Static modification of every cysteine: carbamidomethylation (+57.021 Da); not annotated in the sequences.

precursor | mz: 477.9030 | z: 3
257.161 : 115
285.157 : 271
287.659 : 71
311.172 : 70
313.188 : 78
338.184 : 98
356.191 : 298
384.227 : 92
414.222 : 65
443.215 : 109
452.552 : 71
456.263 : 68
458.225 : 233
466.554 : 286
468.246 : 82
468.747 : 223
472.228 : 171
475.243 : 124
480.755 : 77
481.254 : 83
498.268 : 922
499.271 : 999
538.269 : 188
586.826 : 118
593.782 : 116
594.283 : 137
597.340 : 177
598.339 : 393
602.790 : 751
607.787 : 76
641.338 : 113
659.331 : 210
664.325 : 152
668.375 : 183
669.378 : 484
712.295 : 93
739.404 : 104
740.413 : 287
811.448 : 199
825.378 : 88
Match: NLEDRTEVHYR, near certain, 99%
Mods: none
Molecular formula: C60H94N20O21
Calculated monoisotopic mass: 1430.6902 Da
Intensity explained: 24%
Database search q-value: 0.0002
Source protein: Iron-sulfur cluster-binding protein, Rieske family (MXAN_6489, Q1CYB2)
Protein positions: 179-189
Taxon: Myxococcus xanthus
Stretches of unproven order: R5-E7, Y10-R11
What each peak is:
257.161 : 115 <unassigned>
285.157 : 271 <unassigned>
287.659 : 71 <y4^2+>
311.172 : 70 <unassigned>
313.188 : 78 <unassigned>
338.184 : 98 <y2>
356.191 : 298 <unassigned>
384.227 : 92 <unassigned>
414.222 : 65 <unassigned>
443.215 : 109 <unassigned>
452.552 : 71 <unassigned>
456.263 : 68 <unassigned>
458.225 : 233 <unassigned>
466.554 : 286 <unassigned>
468.246 : 82 <unassigned>
468.747 : 223 <unassigned>
472.228 : 171 <precursor-NH3^3+>
475.243 : 124 <y3>
480.755 : 77 <y7^2+>
481.254 : 83 <y7^2+ iso1>
498.268 : 922 <unassigned>
499.271 : 999 <unassigned>
538.269 : 188 <y8^2+>
586.826 : 118 <unassigned>
593.782 : 116 <y9-H2O^2+>
594.283 : 137 <y9-H2O^2+ iso1>
597.340 : 177 <unassigned>
598.339 : 393 <unassigned>
602.790 : 751 <y9^2+>
607.787 : 76 <unassigned>
641.338 : 113 <unassigned>
659.331 : 210 <y10^2+>
664.325 : 152 <unassigned>
668.375 : 183 <unassigned>
669.378 : 484 <unassigned>
712.295 : 93 <unassigned>
739.404 : 104 <unassigned>
740.413 : 287 <unassigned>
811.448 : 199 <unassigned>
825.378 : 88 <unassigned>
Likely interfering peptide: AAAAAVPPER, charge 2, m/z 476.76; its peaks: 285.157 (b4), 356.191 (b5), 498.268 (y4), 597.340 (y5), 668.375 (y6)

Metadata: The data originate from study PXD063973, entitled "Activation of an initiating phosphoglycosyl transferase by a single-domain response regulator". The sample originates from Myxococcus xanthus DK 1622. Protease for the digest: trypsin. The mass spectrometer used was Orbitrap Exploris 480, with HCD as the fragmentation method.